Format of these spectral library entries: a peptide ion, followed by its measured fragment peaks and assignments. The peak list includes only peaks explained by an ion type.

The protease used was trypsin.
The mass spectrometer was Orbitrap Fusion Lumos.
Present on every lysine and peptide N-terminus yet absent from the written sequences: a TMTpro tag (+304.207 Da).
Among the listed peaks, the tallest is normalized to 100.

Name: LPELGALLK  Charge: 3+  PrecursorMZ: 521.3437
242.150 4 int LGA
305.215 7 whole tag
390.304 8 a1+
418.298 62 b1+
434.295 1 y1-NH3+
451.320 91 y1+
515.354 1 b2+
564.404 71 y2+
616.401 6 a3+
644.393 100 b3+
677.488 15 y3+
729.478 1 a4+
748.527 3 y4+
757.478 9 b4+
796.485 2 b5-H2O+
805.544 5 y5+
814.499 31 b5+
857.540 7 a6+
885.535 43 b6+
998.622 4 b7+
Chance of being right: 99%

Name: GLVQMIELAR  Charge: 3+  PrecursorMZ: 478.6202
175.119 9 y1+
229.129 8 y2-NH3+
243.133 5 int IE
359.240 13 y3+
362.235 26 b1+
421.729 4 y7-H2O++
447.324 19 a2+
470.270 5 y4-H2O+
475.319 100 b2+
488.281 44 y4+
546.393 8 a3+
574.388 43 b3+
601.365 46 y5+
702.445 31 b4+
732.406 34 y6+
833.482 7 b5+
843.438 12 y7-NH3+
860.465 13 y7+
Chance of being right: 99%

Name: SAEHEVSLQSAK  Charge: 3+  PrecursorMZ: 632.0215
110.071 21 imm(H)
201.124 1 int SL
249.098 1 int EH-H2O
267.109 2 int EH
305.215 6 whole tag
356.191 2 b4-H2O++
360.223 3 y4-H2O++
365.196 75 b4++
429.717 100 b5++
451.320 26 y1+
463.283 4 b2+
479.251 34 b6++
513.762 55 b7-H2O++
522.357 18 y2+
522.767 27 b7++
570.304 8 b8-H2O++
592.326 51 b3+
609.389 38 y3+
643.336 3 b9++
701.389 3 a4+
719.434 3 y4-H2O+
720.423 10 y4-NH3+
729.387 11 b4+
737.447 17 y4+
850.530 8 y5+
858.428 7 b5+
919.549 2 y6-H2O+
937.563 14 y6+
957.499 4 b6+
1026.511 3 b7-H2O+
1036.632 4 y7+
1044.529 1 b7+
1139.592 2 b8-H2O+
Chance of being right: 99%

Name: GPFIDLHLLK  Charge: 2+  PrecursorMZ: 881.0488
305.214 31 whole tag
362.236 48 b1+
364.234 7 int LHL
451.320 100 y1+
473.236 7 int PFID
479.260 7 int IDLH
542.810 12 b7++
543.310 13 b7++ 13C
564.404 73 y2+
578.363 18 a3+
606.356 33 b3+
677.489 48 y3+
691.446 13 a4+
719.440 31 b4+
814.548 41 y4+
834.467 84 b5+
927.630 35 y5+
947.552 54 b6+
1042.657 12 y6+
1056.616 11 a7+
1084.612 39 b7+
1197.698 17 b8+
1310.778 8 b9+
Chance of being right: 99%

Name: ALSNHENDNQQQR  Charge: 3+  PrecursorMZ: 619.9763
110.071 79 imm(H)
175.119 15 y1+
376.253 26 b1+
405.728 10 b5-NH3++
414.239 20 b5++
431.237 19 y3+
470.248 12 b6-NH3++
478.759 17 b6++
489.336 23 b2+
559.293 12 y4+
576.368 34 b3+
614.304 20 parent-NH3+++
614.634 40 parent-NH3+++ 13C
662.418 30 a4+
673.335 49 y5+
690.410 100 b4+
788.367 24 y6+
885.380 13 y7-NH3+
902.408 70 y7+
1013.444 16 y8-H2O+
1031.450 60 y8+
Chance of being right: 99%

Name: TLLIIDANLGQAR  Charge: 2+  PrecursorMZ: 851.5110
305.215 14 whole tag
378.268 8 a1+
406.260 21 b1+
414.209 5 y4-NH3+
519.344 20 b2+
632.429 35 b3+
641.338 6 y6-NH3+
729.398 100 y7+
745.514 22 b4+
827.397 4 y8-NH3+
844.433 15 y8+
858.596 7 b5+
957.510 25 y9+
973.624 17 b6+
1070.589 22 y10+
1183.687 15 y11+
1296.762 23 y12+
Chance of being right: 99%